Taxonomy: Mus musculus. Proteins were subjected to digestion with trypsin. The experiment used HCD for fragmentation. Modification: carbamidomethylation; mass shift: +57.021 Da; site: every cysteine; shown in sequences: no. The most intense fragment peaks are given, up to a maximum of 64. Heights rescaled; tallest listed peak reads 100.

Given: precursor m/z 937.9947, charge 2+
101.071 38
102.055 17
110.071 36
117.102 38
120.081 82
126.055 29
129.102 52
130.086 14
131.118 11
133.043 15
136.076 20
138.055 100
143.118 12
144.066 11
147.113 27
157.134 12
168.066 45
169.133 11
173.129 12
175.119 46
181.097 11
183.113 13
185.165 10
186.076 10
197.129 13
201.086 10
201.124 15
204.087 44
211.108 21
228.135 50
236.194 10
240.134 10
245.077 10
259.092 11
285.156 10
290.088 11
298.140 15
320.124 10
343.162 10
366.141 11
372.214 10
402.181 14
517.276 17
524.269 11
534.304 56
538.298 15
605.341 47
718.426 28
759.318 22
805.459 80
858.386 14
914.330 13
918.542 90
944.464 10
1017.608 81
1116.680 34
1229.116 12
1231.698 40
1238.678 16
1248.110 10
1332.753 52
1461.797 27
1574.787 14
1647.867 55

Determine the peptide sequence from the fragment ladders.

Precursor record: m/z 937.9947 | charge 2+ | neutral mass 1873.975 Da.

y ions: C-terminus first, starting mass water plus a proton (19.018):
y1 175.119: +156.101 = R
y ion 534.304: +359.185 = an unresolved gap
y ion 605.341: +71.037 = A
y ion 718.426: +113.085 = L/I
y ion 805.459: +87.033 = S
y ion 918.542: +113.083 = L/I
y ion 1017.608: +99.066 = V
y ion 1116.680: +99.072 = V
y ion 1231.698: +115.018 = D
y ion 1332.753: +101.055 = T
y ion 1461.797: +129.044 = E
y ion 1647.867: +186.070 = possibly W, or A + D, or E + G (order not shown)
MH+ - last y ion: 227.12 = possibly L/I + N, or Q + V (order not shown)

The b series is read from the N-terminus and starts from a proton (1.007):
b2 228.135: +227.128 = possibly A + R, or L/I + N, or Q + V (order not shown)
b3 285.156: +57.021 = G
b ion 759.318: +474.162 = an unresolved gap
b ion 858.386: +99.068 = V

Across the two ladders, b 285.156 to the complement of y 1461.797: 129.04 = E

Sequence with mass gaps: <227.128>GEETDVVLSLA<359.185>R. I and L are not distinguished.

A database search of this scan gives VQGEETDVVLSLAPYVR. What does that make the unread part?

The gap of 227.128 is VQ, calculated 227.127.
The gap of 359.185 is PYV, calculated 359.185.
Peptide mass: 1873.979 Da (calculated).

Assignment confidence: 99%
Labelled peaks:
175.119  y_1
534.304  y_4
605.341  y_5
718.426  y_6
805.459  y_7
918.542  y_8
1017.608  y_9
1116.680  y_10
1231.698  y_11
1332.753  y_12
1461.797  y_13
1647.867  y_15
228.135  b_2
285.156  b_3
759.318  b_7
858.386  b_8
517.276  y_4-NH3
211.108  b_2-NH3
173.129  LS-CO internal
183.113  LS-H2O internal
201.124  LS internal
259.092  EE internal
101.071  immonium Q
102.055  immonium E
136.076  immonium Y